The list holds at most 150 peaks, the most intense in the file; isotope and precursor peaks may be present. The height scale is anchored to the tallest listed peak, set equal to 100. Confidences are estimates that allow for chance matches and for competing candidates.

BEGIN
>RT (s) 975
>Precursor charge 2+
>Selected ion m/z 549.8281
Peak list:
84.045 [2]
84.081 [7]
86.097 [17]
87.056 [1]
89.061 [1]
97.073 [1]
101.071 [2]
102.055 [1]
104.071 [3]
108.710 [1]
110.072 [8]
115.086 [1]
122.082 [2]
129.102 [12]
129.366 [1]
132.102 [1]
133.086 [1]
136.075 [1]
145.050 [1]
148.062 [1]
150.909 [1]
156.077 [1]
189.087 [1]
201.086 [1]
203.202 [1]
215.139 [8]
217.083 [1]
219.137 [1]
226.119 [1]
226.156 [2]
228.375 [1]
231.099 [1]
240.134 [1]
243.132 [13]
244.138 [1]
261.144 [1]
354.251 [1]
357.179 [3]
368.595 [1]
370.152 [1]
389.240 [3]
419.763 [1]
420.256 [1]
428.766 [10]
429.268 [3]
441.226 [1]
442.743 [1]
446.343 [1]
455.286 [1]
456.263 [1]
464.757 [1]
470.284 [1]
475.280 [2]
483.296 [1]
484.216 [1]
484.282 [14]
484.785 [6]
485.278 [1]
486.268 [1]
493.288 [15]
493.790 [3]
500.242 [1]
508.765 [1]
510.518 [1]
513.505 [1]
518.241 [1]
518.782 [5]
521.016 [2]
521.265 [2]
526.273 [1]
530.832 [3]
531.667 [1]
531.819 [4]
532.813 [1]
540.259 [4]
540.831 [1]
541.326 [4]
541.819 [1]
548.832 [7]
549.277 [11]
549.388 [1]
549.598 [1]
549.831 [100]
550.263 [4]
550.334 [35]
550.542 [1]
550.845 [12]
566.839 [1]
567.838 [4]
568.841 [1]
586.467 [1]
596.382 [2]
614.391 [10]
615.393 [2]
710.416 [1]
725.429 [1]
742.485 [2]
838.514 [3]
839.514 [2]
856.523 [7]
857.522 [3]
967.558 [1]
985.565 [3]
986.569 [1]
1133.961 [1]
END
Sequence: IENKPKKEL
Certainty: very high
Calculated monoisotopic mass: 1097.6445 Da; Precursor error: -2.6 ppm; Share of listed intensity explained: 70%; Cleavages seen: 7 of 8; Neutral mass: 1097.642 Da; Residues whose order the peaks leave open: P5-K6
Interpreted peaks: {"84.045": "imm E-H2O", "84.081": "imm K-NH3", "86.097": "imm L/I", "87.056": "imm N", "102.055": "imm E", "132.102": "y1", "215.139": "a2", "226.156": "internal-KP", "243.132": "b2", "244.138": "b2 isotope", "261.144": "y2", "354.251": "internal-KPK", "357.179": "b3", "389.240": "y3", "419.763": "b7^2+", "420.256": "y7-NH3^2+", "428.766": "y7^2+", "429.268": "y7^2+ isotope", "475.280": "b8-H2O^2+", "483.296": "internal-PKKE", "484.282": "b8^2+", "484.785": "b8^2+ isotope", "485.278": "b4", "493.288": "y8^2+", "493.790": "y8^2+ isotope", "540.831": "precursor-H2O^2+", "549.831": "precursor^2+", "550.334": "precursor^2+ isotope", "596.382": "y5-H2O", "614.391": "y5", "615.393": "y5 isotope", "710.416": "b6", "742.485": "y6", "838.514": "b7", "839.514": "b7 isotope", "856.523": "y7", "857.522": "y7 isotope", "967.558": "b8", "985.565": "y8", "986.569": "y8 isotope"}

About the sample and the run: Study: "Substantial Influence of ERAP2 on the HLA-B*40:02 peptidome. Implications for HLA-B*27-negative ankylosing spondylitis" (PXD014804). Source organism: Homo sapiens. The sample: strain: HMy2.C1R transfected with HLA-B*40:02; material: B lymphoblastoid cells; extract: HLA class I-bound peptides (W6/32 immunoaffinity, acid elution). The peptides under study were measured in the absence of a protease digestion step. Acquisition: HCD on Q Exactive.